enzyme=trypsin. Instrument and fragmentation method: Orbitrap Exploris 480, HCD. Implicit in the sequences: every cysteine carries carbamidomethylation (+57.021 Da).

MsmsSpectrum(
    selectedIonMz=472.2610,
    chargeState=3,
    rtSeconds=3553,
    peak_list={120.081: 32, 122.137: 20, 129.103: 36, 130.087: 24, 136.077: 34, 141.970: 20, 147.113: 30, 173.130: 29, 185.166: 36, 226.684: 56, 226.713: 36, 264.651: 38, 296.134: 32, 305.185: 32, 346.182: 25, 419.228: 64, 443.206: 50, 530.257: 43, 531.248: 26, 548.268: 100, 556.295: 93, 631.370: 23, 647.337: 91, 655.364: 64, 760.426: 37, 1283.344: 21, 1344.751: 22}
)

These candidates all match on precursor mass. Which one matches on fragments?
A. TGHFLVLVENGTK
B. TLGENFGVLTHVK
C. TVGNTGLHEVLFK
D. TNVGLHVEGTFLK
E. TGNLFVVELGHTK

TGHFLVLVENGTK, choice A.

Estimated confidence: 99%
Interpreted peaks: immonium F at 120.081, y1-H2O+ at 129.103, y1-NH3+ at 130.087, y1+ at 147.113, b3+ at 296.134, y3+ at 305.185, y4+ at 419.228, b4+ at 443.206, y5-H2O+ at 530.257, y5-NH3+ at 531.248, y5+ at 548.268, b5+ at 556.295, y6+ at 647.337, b6+ at 655.364, y7+ at 760.426